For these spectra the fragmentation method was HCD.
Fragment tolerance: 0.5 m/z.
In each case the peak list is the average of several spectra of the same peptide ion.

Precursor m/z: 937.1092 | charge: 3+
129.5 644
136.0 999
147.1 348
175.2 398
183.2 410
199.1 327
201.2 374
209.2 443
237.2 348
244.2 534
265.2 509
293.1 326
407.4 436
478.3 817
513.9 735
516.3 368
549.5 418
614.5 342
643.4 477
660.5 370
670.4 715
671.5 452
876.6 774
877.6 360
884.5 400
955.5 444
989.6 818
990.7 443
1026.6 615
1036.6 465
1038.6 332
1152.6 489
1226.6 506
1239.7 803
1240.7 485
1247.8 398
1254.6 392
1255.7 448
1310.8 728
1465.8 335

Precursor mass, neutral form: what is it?
The calculation (m/z − 1.00728) × 3 returns 2808.306 Da.

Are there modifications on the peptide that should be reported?
Yes, namely oxidation on M6 and carbamidomethylation on C13.

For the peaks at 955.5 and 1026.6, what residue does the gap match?
Observed 71.1, residue mass 71.0, matched to alanine (A).

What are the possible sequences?
1. HVSDGM[+15.9949]LQAAAEC[+57.0215]LASYITDDEIRK, secure

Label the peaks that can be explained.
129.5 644 none
136.0 999 imm(Y)
147.1 348 y1
175.2 398 none
183.2 410 none
199.1 327 none
201.2 374 none
209.2 443 a2
237.2 348 b2
244.2 534 none
265.2 509 none
293.1 326 none
407.4 436 none
478.3 817 b9 2+ or b5-H2O
513.9 735 b10 2+
516.3 368 none
549.5 418 b11 2+
614.5 342 none
643.4 477 none
660.5 370 y5
670.4 715 none
671.5 452 none
876.6 774 y7
877.6 360 y7 isotope
884.5 400 b8
955.5 444 b9
989.6 818 y8
990.7 443 y8 isotope
1026.6 615 b10
1036.6 465 none
1038.6 332 none
1152.6 489 y9
1226.6 506 b12
1239.7 803 y10
1240.7 485 y10 isotope
1247.8 398 none
1254.6 392 none
1255.7 448 none
1310.8 728 y11
1465.8 335 none

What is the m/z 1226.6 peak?
The peak at m/z 1226.6 is the ion b12, which here means the first 12 residues (HVSDGMLQAAAE), charge 1+.

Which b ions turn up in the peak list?
b2, b8, b9, b10, b11 and b12.